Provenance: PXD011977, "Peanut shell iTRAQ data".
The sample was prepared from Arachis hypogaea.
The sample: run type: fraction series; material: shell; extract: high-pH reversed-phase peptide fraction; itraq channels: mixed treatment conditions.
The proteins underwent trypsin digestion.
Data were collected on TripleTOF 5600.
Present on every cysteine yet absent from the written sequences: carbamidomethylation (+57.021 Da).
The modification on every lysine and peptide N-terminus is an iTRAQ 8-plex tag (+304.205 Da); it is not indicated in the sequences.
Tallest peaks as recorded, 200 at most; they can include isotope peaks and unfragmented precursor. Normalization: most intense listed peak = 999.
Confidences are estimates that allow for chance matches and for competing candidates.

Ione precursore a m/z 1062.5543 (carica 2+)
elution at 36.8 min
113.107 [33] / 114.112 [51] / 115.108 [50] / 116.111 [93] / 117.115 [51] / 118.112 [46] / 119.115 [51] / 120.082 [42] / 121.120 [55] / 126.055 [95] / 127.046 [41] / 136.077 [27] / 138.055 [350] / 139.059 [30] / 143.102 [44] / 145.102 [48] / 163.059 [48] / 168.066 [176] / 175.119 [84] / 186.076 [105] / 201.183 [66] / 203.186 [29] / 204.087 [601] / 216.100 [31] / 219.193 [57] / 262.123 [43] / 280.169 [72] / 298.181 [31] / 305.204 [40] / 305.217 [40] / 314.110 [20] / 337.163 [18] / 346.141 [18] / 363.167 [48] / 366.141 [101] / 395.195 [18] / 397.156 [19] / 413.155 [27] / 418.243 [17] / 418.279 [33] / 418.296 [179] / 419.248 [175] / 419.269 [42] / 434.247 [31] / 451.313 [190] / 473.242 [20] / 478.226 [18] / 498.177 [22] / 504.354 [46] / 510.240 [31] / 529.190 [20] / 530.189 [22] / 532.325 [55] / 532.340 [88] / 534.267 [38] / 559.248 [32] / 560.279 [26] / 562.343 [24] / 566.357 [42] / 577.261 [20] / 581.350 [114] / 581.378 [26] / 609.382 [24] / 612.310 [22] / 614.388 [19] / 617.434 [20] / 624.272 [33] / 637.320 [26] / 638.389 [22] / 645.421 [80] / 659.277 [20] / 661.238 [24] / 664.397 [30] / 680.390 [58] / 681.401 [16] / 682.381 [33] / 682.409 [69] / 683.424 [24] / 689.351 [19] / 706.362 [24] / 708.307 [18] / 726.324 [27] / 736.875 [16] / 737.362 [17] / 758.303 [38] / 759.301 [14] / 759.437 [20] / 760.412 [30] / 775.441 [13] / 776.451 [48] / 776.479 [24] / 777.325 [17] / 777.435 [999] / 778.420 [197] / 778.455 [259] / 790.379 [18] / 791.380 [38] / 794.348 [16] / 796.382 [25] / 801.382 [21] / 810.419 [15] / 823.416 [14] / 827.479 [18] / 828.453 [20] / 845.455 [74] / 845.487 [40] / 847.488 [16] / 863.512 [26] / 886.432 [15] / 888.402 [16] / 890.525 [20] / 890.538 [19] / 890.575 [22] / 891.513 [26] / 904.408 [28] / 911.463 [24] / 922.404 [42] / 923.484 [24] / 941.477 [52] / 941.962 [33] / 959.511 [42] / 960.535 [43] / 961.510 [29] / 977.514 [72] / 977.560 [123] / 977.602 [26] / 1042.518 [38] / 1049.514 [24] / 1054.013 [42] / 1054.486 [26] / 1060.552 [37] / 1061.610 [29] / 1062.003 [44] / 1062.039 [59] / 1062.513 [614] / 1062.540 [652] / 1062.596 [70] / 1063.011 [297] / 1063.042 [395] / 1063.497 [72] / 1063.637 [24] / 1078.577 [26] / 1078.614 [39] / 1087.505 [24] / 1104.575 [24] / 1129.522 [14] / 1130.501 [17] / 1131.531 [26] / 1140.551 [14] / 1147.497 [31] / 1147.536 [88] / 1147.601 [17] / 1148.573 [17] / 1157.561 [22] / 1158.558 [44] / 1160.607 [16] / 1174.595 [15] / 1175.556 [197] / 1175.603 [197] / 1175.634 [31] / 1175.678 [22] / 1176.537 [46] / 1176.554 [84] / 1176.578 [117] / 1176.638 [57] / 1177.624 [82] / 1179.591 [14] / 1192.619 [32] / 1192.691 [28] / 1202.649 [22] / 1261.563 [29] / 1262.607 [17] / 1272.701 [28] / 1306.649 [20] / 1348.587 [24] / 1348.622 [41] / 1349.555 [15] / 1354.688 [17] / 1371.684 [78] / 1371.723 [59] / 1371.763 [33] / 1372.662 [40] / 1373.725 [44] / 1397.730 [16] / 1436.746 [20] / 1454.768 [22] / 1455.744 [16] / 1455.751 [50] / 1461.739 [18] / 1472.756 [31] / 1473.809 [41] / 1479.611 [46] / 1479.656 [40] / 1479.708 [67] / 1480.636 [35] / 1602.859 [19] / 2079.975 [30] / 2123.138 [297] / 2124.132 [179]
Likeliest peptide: NLIMSNPQMQELMDR (fairly confident)
Modified residues: only the fixed ones; Formula: C81[13C]7H150N25[15N]O28S3; Mass error: +21.7 ppm; Matched intensity: 12%; Cleavages seen: 11 of 14; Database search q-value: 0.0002; Observed mass: 2123.094 Da; Residues the ladder does not order: P7-Q8, L12-D14
Ion assignments: 113.107 is tag reporter | 114.112 is tag reporter | 115.108 is tag reporter | 116.111 is tag reporter | 117.115 is tag reporter | 118.112 is tag reporter | 119.115 is tag reporter | 121.120 is tag reporter | 175.119 is y1 | 419.248 is b1 | 504.354 is a2 | 532.340 is b2 | 534.267 is y4 | 617.434 is a3 | 645.421 is b3 | 759.437 is b4-NH3 | 776.451 is b4 | 791.380 is y6 | 845.487 is b5-H2O | 863.512 is b5 | 904.408 is y7-H2O | 922.404 is y7 | 959.511 is b6-H2O | 1054.013 is precursor-NH3(2+) | 1129.522 is y9-H2O | 1130.501 is y9-NH3 | 1147.536 is y9 | 1202.649 is b8 | 1261.563 is y10 | 1348.622 is y11 | 1461.739 is b10 | 1479.656 is y12